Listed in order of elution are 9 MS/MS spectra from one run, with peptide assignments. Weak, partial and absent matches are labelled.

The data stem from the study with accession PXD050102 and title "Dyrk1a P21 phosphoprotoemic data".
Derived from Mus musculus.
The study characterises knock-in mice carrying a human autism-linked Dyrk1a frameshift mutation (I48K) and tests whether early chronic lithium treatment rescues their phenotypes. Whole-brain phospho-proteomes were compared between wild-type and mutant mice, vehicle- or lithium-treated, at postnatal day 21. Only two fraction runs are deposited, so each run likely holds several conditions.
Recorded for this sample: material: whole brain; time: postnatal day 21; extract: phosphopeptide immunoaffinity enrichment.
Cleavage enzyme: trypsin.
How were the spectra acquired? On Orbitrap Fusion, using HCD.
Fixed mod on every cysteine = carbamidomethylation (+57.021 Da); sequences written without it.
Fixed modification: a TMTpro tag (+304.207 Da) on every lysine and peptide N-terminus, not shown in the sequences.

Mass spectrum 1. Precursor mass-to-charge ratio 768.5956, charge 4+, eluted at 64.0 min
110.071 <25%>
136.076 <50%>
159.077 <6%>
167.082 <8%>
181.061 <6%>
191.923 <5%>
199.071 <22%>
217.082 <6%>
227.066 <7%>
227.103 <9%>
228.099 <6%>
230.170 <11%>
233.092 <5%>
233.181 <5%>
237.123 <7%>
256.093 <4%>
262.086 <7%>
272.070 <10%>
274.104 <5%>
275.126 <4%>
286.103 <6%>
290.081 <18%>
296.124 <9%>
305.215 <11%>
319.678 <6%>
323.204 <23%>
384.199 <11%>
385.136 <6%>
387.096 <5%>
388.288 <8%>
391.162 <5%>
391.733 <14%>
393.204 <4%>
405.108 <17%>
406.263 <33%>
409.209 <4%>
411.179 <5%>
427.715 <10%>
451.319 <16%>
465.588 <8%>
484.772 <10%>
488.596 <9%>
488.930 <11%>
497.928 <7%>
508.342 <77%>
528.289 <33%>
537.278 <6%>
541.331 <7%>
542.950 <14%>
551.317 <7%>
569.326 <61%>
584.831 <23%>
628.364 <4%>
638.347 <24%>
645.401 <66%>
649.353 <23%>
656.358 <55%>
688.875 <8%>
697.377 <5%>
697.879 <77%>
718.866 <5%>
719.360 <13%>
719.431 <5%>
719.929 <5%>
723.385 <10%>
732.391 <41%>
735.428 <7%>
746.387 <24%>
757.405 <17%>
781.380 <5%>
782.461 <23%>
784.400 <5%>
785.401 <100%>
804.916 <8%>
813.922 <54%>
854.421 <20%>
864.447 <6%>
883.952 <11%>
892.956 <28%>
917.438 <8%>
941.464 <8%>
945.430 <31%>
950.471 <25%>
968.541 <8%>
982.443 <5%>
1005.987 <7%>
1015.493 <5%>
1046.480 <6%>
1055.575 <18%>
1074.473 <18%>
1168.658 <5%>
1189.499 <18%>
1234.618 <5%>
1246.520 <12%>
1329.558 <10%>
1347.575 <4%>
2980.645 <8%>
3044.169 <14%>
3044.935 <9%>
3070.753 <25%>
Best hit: TYSECEDGTYS[+79.9663]PEISWHHGK
Conf.: high
Next best: nothing close
Modified residues: phosphorylation on S11
Calculated monoisotopic mass: 3070.3665 Da
Observed mass: 3070.353 Da
Matched peaks:
y1 451.319
y2 508.342
y3 645.401
y3(2+) 323.204
y4 782.461
y4(2+) 391.733
y5 968.541
y5(2+) 484.772
y6 1055.575
y6(2+) 528.289
y7 1168.658
y7(2+) 584.831
y8(2+) 649.353
y9(2+) 697.879
y9(3+) 465.588
y10(2+) 781.380
b1 406.263
b2 569.326
b3 656.358
b4 785.401
b5 945.430
b6 1074.473
b7 1189.499
b8 1246.520
b9 1347.575
y9-H2O(2+) 688.875
y10-H3PO4(2+) 732.391
y11-H3PO4(2+) 813.922
y12-H3PO4(2+) 864.447
y13-H3PO4(2+) 892.956
y14-H3PO4(2+) 950.471
b2-H2O 551.317
b3-H2O 638.347
b9-H2O 1329.558
a2 541.331
a3 628.364
a4 757.405
a5 917.438
a6 1046.480
int GT 159.077
int SE-H2O 199.071
int SE 217.082
int PE 227.103
int DGT-H2O 256.093
int EC-CO 262.086
int EC-H2O 272.070
int DGT 274.104
int HH 275.126
int EC 290.081
int CED-H2O 387.096
int CED 405.108
int SWH 411.179
H immonium 110.071
Y immonium 136.076
cleaved tag 305.215

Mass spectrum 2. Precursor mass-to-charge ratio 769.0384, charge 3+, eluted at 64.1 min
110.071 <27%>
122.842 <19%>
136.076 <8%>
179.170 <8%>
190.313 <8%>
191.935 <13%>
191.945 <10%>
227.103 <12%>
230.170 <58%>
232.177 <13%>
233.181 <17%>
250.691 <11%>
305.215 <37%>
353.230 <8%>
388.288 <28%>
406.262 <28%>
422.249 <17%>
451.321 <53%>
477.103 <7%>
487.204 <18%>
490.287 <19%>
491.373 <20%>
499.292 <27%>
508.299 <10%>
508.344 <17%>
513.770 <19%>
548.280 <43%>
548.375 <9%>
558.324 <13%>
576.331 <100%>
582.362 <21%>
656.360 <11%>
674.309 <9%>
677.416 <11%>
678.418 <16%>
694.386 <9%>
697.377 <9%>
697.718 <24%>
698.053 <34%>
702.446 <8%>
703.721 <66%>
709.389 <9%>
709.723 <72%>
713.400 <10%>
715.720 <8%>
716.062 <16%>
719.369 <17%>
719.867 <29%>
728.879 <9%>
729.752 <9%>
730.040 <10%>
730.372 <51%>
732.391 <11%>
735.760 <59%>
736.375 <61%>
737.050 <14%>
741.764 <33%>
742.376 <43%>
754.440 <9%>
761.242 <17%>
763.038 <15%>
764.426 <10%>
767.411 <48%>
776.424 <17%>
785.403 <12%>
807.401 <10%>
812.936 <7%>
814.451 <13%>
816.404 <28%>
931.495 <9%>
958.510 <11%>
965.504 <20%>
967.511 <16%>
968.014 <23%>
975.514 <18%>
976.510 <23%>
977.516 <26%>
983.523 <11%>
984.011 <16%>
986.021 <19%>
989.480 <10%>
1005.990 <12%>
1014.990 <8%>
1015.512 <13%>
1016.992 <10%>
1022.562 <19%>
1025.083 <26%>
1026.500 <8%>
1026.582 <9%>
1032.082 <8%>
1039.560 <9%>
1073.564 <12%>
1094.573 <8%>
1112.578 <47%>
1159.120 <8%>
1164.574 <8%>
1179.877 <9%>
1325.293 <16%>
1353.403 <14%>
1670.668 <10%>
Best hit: TST[+79.9663]PVRS[+79.9663]PGGSTMMK
Conf.: medium
Next best: TS[+79.9663]TPVRS[+79.9663]PGGSTMMK, very low
Protein: Paralemmin-1 (Palm, Q9Z0P4)
Protein's organism: Mus musculus
Observed mass: 2304.093 Da
Matched peaks for the first candidate:
y1 451.321
y2 582.362
y3 713.400
y4 814.451
y6 958.510
y8 1112.578
y12(2+) 816.404
b1 406.262
b3 674.309
b6(2+) 513.770
y8-H2O 1094.573
y12-H3PO4(2+) 767.411
y12-H2O(2+) 807.401
b3-H3PO4 576.331
b7-H3PO4(2+) 548.280
precursor-H3PO4(3+) 736.375
precursor-H2O(3+) 763.038
int PVR 353.230
cleaved tag 305.215

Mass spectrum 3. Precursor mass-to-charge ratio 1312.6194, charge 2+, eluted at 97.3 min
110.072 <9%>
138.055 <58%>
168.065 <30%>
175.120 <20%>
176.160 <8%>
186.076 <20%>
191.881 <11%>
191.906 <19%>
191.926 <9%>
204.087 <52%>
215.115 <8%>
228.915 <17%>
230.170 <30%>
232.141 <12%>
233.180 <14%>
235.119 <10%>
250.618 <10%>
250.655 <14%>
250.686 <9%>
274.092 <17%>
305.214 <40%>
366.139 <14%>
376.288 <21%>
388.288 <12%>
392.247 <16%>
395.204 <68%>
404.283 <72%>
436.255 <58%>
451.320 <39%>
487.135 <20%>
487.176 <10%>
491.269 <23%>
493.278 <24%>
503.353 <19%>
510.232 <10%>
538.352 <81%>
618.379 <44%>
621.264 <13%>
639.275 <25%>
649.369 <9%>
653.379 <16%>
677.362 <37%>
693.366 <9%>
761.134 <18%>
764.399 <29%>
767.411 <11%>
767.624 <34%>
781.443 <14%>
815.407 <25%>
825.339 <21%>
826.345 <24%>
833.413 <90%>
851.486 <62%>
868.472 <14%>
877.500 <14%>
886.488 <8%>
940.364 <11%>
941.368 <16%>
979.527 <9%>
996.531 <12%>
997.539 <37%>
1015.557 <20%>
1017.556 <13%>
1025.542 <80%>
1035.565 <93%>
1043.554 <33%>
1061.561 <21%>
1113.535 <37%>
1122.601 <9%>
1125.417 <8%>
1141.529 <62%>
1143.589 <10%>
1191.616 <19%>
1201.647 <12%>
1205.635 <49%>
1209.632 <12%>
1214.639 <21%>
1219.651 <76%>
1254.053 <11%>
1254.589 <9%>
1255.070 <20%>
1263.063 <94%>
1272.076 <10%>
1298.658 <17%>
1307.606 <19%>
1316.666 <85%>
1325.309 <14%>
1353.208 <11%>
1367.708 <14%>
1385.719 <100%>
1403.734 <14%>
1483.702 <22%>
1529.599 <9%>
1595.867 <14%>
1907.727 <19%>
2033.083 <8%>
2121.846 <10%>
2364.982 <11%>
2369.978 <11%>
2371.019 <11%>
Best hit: MGPSSS[+79.9663]PIPS[+79.9663]PSPSPTDSK
Conf.: fairly high
Next best: nothing close
Modified residues: phosphorylation on S6 and phosphorylation on S10
Calculated monoisotopic mass: 2623.2139 Da
Protein: Protein kinase C gamma type (Prkcg, P63318)
Protein's organism: Mus musculus
Observed mass: 2623.224 Da
Matched peaks:
y1 451.320
y2 538.352
y3 653.379
y5 851.486
y7 1035.565
y8 1122.601
y9 1219.651
y11 1483.702
b1 436.255
b2 493.278
b4 677.362
b5 764.399
b8 1141.529
y7-H2O 1017.556
y9-H2O 1201.647
y11-H3PO4 1385.719
y11-H3PO4(2+) 693.366
y13-H3PO4 1595.867
b6-H3PO4 833.413
b8-H3PO4 1043.554
b10-H3PO4 1307.606
a4 649.369
a8 1113.535
cleaved tag 305.214

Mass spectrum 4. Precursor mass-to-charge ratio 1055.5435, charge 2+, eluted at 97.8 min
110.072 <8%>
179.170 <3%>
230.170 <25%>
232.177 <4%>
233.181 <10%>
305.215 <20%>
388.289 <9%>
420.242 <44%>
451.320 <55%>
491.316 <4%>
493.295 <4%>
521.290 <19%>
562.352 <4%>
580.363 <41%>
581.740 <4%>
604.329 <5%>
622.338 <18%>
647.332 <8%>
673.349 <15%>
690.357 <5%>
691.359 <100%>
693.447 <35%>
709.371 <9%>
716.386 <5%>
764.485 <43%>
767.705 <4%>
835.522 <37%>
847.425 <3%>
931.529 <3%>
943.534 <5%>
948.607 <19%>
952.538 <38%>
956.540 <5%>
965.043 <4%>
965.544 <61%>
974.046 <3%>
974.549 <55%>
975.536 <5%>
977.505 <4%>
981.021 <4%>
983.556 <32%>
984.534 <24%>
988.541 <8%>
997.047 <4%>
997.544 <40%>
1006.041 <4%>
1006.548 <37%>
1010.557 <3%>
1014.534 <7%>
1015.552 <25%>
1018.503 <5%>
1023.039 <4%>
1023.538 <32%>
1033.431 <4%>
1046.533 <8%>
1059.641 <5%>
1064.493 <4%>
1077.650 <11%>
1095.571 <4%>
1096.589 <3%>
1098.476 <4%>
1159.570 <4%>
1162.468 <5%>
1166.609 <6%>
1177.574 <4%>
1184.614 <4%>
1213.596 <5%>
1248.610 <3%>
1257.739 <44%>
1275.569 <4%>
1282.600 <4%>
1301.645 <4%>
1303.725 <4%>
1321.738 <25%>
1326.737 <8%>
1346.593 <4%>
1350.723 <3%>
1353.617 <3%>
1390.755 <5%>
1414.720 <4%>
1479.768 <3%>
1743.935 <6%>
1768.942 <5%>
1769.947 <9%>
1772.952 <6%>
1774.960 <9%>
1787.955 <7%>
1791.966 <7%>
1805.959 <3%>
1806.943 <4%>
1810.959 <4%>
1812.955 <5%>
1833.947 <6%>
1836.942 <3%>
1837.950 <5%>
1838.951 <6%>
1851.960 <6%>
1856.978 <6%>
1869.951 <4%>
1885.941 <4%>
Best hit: DTTS[+79.9663]PM[+15.9949]ELAALEK
Conf.: high
Next best: nothing close
Modified residues: phosphorylation on S4 and oxidation on M6
Calculated monoisotopic mass: 2109.0562 Da
Protein: Phosphofurin acidic cluster sorting protein 1 (Pacs1, Q8K212)
Protein's organism: Mus musculus
Observed mass: 2109.072 Da
Matched peaks:
y1 451.320
y2 580.363
y3 693.447
y4 764.485
y5 835.522
y6 948.607
y7 1077.650
y9 1321.738
b1 420.242
b2 521.290
b3 622.338
b6 1033.431
b7 1162.468
b9 1346.593
y2-H2O 562.352
y7-H2O 1059.641
y9-CH4SO 1257.739
y9-H2O 1303.725
y10-H3PO4 1390.755
b3-H2O 604.329
b4-H3PO4 691.359
b7-H3PO4 1064.493
b7-CH4SO 1098.476
b8-H3PO4 1177.574
b9-H3PO4 1248.610
a2 493.295
precursor-H3PO4(2+) 1006.548
precursor-CH4SO(2+) 1023.538
precursor-H2O(2+) 1046.533
cleaved tag 305.215

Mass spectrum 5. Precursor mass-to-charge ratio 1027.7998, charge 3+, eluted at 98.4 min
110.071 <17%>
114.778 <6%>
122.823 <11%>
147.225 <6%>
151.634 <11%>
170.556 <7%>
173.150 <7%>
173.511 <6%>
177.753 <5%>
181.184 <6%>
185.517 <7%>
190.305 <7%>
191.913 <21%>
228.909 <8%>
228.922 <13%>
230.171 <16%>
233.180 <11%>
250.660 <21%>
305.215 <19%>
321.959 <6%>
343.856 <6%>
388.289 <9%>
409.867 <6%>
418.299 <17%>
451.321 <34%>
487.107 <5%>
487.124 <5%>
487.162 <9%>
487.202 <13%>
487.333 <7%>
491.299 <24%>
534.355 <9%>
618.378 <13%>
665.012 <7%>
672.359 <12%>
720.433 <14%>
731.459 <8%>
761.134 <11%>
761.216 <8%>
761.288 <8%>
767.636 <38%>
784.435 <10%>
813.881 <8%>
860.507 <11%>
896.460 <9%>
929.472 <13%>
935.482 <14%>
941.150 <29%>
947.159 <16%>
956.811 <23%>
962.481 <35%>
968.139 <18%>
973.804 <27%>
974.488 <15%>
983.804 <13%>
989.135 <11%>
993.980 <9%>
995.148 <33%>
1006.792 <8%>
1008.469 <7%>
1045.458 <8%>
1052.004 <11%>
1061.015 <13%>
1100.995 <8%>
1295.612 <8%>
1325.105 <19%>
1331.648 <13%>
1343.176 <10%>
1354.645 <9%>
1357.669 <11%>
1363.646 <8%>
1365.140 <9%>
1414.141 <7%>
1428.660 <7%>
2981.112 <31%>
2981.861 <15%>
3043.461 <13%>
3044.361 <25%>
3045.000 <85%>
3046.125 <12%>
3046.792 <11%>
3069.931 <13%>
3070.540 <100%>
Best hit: IAELEEERS[+79.9663]QGSTSNS[+79.9663]DWM[+15.9949]K
Conf.: low
Next best: IAELEEERS[+79.9663]QGSTS[+79.9663]NSDWM[+15.9949]K, very low; IAELEEERS[+79.9663]QGS[+79.9663]TSNSDWM[+15.9949]K, very low; IAELEEERS[+79.9663]QGST[+79.9663]SNSDWM[+15.9949]K, very low
Protein: Microtubule-associated protein 1B (Map1b, P14873)
Protein's organism: Mus musculus
Observed mass: 3080.378 Da
Matched peaks for the first candidate:
y1 451.321
y3 784.435
b1 418.299
b3 618.378
b4 731.459
b5 860.507
b11(2+) 813.881
b15(2+) 1008.469
y2-CH4SO 534.355
y3-CH4SO 720.433
b9-H3PO4(2+) 672.359
precursor-H3PO4(3+) 995.148
cleaved tag 305.215

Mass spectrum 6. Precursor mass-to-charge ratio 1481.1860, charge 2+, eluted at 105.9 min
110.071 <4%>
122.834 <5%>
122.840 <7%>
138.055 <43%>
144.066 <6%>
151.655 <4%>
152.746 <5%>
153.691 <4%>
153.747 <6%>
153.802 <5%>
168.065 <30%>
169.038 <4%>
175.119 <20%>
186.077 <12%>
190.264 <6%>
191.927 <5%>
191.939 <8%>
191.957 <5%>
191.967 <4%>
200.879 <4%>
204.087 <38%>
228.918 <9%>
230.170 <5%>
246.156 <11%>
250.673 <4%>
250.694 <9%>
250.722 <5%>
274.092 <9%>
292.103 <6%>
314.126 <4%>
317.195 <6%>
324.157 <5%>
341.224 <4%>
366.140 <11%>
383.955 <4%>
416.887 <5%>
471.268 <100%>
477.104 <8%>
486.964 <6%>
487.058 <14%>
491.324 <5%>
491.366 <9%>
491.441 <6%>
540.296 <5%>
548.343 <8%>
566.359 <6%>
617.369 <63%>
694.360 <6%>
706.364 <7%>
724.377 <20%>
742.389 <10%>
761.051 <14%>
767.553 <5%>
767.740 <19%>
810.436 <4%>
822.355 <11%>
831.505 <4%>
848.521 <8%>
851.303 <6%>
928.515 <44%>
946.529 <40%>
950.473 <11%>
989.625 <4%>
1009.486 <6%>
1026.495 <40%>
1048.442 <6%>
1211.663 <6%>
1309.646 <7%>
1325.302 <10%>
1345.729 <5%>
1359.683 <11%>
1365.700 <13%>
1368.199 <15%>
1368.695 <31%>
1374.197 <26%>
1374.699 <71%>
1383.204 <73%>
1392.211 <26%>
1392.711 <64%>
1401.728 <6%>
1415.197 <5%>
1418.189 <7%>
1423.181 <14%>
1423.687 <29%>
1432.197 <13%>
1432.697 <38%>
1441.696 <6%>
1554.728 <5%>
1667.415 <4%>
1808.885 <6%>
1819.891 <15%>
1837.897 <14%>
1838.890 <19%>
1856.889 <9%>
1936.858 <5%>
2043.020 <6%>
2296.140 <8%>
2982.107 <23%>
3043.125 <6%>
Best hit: SRS[+79.9663]PVDSPVPASMFAPEPSS[+79.9663]PGAAR
Conf.: medium
Next best: S[+79.9663]RSPVDSPVPASMFAPEPSS[+79.9663]PGAAR, very low
Protein: GTP-binding protein 1 (Gtpbp1, O08582)
Protein's organism: Mus musculus
Observed mass: 2960.357 Da
Matched peaks for the first candidate:
y1 175.119
y2 246.156
y3 317.195
y5 471.268
y8 822.355
y10 1048.442
b2 548.343
b6 1026.495
b9 1309.646
y6-H3PO4 540.296
y8-H3PO4 724.377
y10-H3PO4 950.473
y16-H3PO4 1554.728
y19-H3PO4 1837.897
b3-H3PO4 617.369
b6-H3PO4 928.515
b9-H3PO4 1211.663
precursor-H3PO4(2+) 1432.197
int PEP 324.157
precursor-H3PO4(2+) isotope 1432.697
y19-H3PO4 isotope 1838.890

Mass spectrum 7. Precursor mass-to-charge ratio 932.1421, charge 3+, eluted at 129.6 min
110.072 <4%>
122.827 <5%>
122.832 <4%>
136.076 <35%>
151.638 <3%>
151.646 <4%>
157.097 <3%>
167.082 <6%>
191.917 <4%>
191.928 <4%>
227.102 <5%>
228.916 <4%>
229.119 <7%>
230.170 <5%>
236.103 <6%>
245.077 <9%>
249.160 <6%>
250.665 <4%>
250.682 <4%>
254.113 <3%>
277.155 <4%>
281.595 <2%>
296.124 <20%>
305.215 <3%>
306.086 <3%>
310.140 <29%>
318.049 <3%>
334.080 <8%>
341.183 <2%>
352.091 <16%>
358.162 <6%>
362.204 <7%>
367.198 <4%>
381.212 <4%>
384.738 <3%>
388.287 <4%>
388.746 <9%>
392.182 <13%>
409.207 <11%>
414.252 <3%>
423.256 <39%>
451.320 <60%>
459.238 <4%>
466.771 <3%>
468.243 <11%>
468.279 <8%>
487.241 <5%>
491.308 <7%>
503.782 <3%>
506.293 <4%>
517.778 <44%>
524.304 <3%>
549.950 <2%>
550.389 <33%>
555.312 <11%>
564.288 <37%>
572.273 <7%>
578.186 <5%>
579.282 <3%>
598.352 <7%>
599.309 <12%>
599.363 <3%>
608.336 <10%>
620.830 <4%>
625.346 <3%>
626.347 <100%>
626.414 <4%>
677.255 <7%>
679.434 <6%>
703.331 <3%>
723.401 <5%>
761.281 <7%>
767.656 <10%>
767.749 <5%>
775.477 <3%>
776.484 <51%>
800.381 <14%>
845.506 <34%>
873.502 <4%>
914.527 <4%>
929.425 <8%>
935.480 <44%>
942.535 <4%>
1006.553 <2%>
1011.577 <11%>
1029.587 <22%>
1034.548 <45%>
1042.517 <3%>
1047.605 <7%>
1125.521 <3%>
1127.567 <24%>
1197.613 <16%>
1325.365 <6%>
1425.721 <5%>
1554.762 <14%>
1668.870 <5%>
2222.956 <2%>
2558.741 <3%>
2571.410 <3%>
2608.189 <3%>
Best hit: YSAPPDVYLDEIPSS[+79.9663]PEVK
Conf.: high
Next best: nothing close
Modified residues: phosphorylation on S15
Calculated monoisotopic mass: 2793.4011 Da
Protein: Serine/threonine-protein kinase WNK2 (Wnk2, Q3UH66)
Protein's organism: Mus musculus
Observed mass: 2793.404 Da
Matched peaks:
y1 451.320
y2 550.389
y3 679.434
y4 776.484
y4(2+) 388.746
y7 1127.567
y7(2+) 564.288
y8(2+) 620.830
b1 468.279
b2 555.312
b3 626.347
b4 723.401
b6 935.480
b7 1034.548
b8 1197.613
b10 1425.721
b11 1554.762
y5-H3PO4 845.506
y5-H3PO4(2+) 423.256
y6-H3PO4(2+) 466.771
y7-H3PO4 1029.587
b3-H2O 608.336
a3 598.352
a7 1006.553
int PE 227.102
int LD 229.119
int DE 245.077
int YL-CO 249.160
int YL 277.155
int PPD 310.140
int PSS[+79.9663]-H2O 334.080
int PSS[+79.9663] 352.091
int LDE 358.162
int YLD 392.182
int PPDV 409.207
int PPDVY 572.273
int PSS[+79.9663]PE 578.186
int PSS[+79.9663]PEV 677.255
int PDVYLD 703.331
Y immonium 136.076
cleaved tag 305.215

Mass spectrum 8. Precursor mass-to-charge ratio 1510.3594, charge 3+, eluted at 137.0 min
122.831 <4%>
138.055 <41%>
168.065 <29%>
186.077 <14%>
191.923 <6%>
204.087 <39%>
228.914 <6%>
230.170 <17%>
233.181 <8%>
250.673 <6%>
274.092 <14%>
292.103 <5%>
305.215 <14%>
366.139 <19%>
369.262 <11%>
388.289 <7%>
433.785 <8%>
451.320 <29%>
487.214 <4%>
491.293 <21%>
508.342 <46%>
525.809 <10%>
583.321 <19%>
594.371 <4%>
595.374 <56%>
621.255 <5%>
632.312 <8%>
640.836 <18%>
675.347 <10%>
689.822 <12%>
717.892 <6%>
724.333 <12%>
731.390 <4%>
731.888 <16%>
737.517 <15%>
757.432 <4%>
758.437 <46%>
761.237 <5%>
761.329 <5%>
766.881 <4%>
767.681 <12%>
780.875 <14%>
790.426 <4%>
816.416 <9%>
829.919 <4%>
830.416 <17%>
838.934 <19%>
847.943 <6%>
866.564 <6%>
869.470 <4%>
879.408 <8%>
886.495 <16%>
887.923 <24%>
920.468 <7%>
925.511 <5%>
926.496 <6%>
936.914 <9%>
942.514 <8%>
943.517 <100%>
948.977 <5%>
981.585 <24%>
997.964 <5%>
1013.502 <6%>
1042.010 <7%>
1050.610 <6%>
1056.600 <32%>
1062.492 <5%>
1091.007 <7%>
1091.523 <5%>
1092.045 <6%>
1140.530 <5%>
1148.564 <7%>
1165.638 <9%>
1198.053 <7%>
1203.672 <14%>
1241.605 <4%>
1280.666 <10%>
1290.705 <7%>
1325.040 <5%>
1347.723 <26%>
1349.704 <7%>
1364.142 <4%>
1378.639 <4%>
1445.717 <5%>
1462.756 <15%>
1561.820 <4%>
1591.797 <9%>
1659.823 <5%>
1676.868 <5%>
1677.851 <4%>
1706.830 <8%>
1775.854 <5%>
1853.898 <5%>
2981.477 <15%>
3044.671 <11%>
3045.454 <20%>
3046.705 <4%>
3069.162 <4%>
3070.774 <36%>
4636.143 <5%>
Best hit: KEDS[+79.9663]DDS[+79.9663]LVDYGEGVNGQFNEDGSFIGQYSGK
Conf.: high
Next best: nothing close
Modified residues: phosphorylation on S4 and phosphorylation on S7
Calculated monoisotopic mass: 4528.0454 Da
Protein: Neuronal cell adhesion molecule (Nrcam, Q810U4)
Protein's organism: Mus musculus
Observed mass: 4528.056 Da
Matched peaks:
y1 451.320
y2 508.342
y3 595.374
y4 758.437
y5 886.495
y6 943.517
y7 1056.600
y8 1203.672
y9 1290.705
y10 1347.723
y11 1462.756
y11(2+) 731.888
y12 1591.797
b1 737.517
b1(2+) 369.262
b2 866.564
b2(2+) 433.785
b3 981.585
b3(2+) 491.293
b5(2+) 632.312
b6 1378.639
b6(2+) 689.822
b9(2+) 879.408
b10(2+) 936.914
y5-NH3 869.470
y6-H2O 925.511
y6-NH3 926.496
y11-NH3 1445.717
b4-H3PO4 1050.610
b4-H3PO4(2+) 525.809
b5-H3PO4 1165.638
b5-H3PO4(2+) 583.321
b6-H3PO4 1280.666
b6-H3PO4(2+) 640.836
b7-H3PO4(2+) 724.333
b8-H3PO4(2+) 780.875
b9-H3PO4 1659.823
b9-H3PO4(2+) 830.416
b10-H3PO4(2+) 887.923
b12-H3PO4(2+) 997.964
b13-H3PO4(2+) 1062.492
b14-H3PO4(2+) 1091.007
b15-H3PO4(2+) 1140.530
cleaved tag 305.215

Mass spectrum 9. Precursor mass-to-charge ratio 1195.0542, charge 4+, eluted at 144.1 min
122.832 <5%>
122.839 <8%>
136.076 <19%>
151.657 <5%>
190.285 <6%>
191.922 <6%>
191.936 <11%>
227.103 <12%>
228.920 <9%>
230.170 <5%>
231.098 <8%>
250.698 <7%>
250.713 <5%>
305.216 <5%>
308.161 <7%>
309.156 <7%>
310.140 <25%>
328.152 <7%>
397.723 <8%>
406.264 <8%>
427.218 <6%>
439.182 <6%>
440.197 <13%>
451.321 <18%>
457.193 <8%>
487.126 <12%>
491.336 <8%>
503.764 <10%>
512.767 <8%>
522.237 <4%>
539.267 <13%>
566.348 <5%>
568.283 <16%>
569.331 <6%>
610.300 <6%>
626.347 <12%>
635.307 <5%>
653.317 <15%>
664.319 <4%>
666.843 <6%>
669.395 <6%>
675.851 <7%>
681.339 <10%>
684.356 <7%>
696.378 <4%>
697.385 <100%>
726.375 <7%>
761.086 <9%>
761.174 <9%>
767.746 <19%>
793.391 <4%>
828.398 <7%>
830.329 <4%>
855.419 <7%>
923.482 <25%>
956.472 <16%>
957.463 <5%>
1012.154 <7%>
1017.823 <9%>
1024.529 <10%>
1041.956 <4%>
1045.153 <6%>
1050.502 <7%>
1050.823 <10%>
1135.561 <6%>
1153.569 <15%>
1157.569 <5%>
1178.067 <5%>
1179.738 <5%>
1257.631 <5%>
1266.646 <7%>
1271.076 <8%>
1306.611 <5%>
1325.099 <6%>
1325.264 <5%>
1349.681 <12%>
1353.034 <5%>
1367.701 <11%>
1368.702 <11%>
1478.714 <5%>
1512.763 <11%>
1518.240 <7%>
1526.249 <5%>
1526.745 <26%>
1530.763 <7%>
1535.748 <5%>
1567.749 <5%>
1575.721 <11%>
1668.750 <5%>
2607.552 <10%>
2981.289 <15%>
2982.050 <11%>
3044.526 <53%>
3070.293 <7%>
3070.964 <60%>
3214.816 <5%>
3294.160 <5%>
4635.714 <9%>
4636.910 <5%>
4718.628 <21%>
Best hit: TYGAPETELTYPPNMVAAPLAEEEHVS[+79.9663]S[+79.9663]ATSITECDK
Conf.: medium
Next best: nothing close
Observed mass: 4776.188 Da
Matched peaks:
y1 451.321
y2 566.348
y3 726.375
y4 855.419
y5 956.472
y8 1257.631
b1 406.264
b2 569.331
b3 626.347
b4 697.385
b6 923.482
b7 1024.529
b8 1153.569
b9 1266.646
b10 1367.701
b11 1530.763
b8-H2O 1135.561
b10-H2O 1349.681
b11-H2O 1512.763
a4 669.395
int PPN 309.156
int PET-H2O 310.140
int PET 328.152
int PPNM 440.197
int PETE 457.193
int PPNMV 539.267
int PPNMVA 610.300
Y immonium 136.076
cleaved tag 305.216
b10 isotope 1368.702